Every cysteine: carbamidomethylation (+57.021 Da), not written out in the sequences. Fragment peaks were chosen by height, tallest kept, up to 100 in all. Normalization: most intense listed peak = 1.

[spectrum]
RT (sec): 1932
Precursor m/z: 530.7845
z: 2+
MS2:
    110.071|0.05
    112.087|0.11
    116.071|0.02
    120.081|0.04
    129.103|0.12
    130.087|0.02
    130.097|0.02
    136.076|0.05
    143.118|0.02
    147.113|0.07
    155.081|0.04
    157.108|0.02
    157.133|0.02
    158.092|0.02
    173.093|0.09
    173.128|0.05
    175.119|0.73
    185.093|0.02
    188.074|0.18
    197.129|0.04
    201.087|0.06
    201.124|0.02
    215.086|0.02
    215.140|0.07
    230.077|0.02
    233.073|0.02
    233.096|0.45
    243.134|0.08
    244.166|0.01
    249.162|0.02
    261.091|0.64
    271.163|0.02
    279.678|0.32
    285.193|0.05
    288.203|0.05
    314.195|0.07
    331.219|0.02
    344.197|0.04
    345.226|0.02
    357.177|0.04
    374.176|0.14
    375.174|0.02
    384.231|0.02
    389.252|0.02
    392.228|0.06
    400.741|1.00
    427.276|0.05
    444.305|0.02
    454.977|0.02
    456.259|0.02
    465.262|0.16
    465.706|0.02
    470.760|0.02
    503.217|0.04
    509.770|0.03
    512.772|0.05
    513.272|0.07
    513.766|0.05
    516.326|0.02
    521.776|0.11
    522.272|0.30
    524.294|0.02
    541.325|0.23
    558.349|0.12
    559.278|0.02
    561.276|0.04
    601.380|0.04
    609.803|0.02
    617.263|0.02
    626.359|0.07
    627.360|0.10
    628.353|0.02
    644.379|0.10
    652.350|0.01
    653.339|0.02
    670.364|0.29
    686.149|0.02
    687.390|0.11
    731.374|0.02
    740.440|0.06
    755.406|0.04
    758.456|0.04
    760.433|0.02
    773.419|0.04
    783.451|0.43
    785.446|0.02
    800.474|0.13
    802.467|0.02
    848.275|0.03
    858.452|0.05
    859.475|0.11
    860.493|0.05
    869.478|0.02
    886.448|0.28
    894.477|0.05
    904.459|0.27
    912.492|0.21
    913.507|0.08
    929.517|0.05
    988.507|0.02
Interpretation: MELENIRR
Probability: 99%
Other contenders: n/a
Mods: none; Mass error: +4.6 ppm; Matched intensity: 70%; Bonds covered: 7 of 7; Protein's organism: Homo sapiens; Neutral mass: 1059.554 Da; Stretches of unproven order: none
Fragment ions: 175.119 is y1 | 331.219 is y2 | 444.305 is y3 | 558.349 is y4 | 279.678 is y4(2+) | 687.390 is y5 | 344.197 is y5(2+) | 800.474 is y6 | 400.741 is y6(2+) | 929.517 is y7 | 465.262 is y7(2+) | 261.091 is b2 | 374.176 is b3 | 503.217 is b4 | 617.263 is b5 | 886.448 is b7 | 157.108 is y1-H2O | 158.092 is y1-NH3 | 314.195 is y2-NH3 | 427.276 is y3-NH3 | 541.325 is y4-NH3 | 271.163 is y4-NH3(2+) | 670.364 is y5-NH3 | 783.451 is y6-NH3 | 392.228 is y6-NH3(2+) | 912.492 is y7-NH3 | 456.259 is y7-H2O(2+) | 233.096 is a2 | 858.452 is a7 | 521.776 is p-H2O(2+) | 522.272 is p-NH3(2+) | 215.140 is int EL-CO | 243.134 is int EL | 357.177 is int LEN | 112.087 is imm(R-NH3)

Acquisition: The sample originates from Homo sapiens. The peptides result from digestion with trypsin. Precursors were fragmented using HCD.